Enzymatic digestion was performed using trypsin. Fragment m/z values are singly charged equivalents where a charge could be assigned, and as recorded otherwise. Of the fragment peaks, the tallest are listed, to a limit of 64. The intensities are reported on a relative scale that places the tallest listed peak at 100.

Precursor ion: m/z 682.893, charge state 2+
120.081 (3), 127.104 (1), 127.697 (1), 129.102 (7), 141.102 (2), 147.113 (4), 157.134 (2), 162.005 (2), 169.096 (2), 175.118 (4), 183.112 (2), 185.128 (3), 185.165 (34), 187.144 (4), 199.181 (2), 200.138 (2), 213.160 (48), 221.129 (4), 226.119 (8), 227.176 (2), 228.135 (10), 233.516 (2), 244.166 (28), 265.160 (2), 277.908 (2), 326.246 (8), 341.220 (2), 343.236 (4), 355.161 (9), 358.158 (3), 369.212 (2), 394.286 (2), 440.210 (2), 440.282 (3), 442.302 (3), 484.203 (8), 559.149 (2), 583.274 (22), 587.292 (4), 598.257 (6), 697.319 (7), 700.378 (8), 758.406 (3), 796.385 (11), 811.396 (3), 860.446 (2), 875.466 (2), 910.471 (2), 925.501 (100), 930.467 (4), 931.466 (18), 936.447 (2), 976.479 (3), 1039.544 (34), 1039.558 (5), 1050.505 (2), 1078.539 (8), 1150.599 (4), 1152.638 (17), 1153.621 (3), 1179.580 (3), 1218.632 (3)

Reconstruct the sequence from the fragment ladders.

The precursor's neutral mass is 1363.771 Da, given m/z 682.893 and charge 2+.

y series, read from the C-terminus, beginning at water plus a proton (19.018):
y1 147.113: +128.095 = K
y2 244.166: +97.053 = P
y3 343.236: +99.070 = V
y4 442.302: +99.066 = V
y6 700.378: +258.076 = possibly E + E
y8 925.501: +225.123 = a gap, perhaps P + Q
y9 1039.544: +114.043 = N
y10 1152.638: +113.094 = L/I
From the final y ion to the full peptide (MH+): 212.14 = a gap, perhaps L/I + V

b series, read from the N-terminus, beginning at a proton (1.007):
b2 213.160: +212.153 = a gap, perhaps L/I + V
b3 326.246: +113.086 = L/I
b4 440.282: +114.036 = N

Partial sequence: {212.153}LN{225.123}{258.076}VVPK. L is written for L/I.

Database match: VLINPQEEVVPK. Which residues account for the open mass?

212.153: VL, 212.152 by calculation
225.123: PQ, 225.111 by calculation
258.076: EE, 258.085 by calculation
Calculated mass 1363.771 Da; observed 1363.771 Da.

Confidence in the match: 0.99
What each peak is:
147.113 → y1
244.166 → y2
343.236 → y3
442.302 → y4
700.378 → y6
925.501 → y8
1039.544 → y9
1152.638 → y10
213.160 → b2
326.246 → b3
440.282 → b4
129.102 → y1-H2O
185.165 → a2
199.181 → int LI-CO
200.138 → int IN-CO
226.119 → int PQ
227.176 → int LI
228.135 → int IN
341.220 → int LIN
355.161 → int PQE
484.203 → int PQEE
583.274 → int PQEEV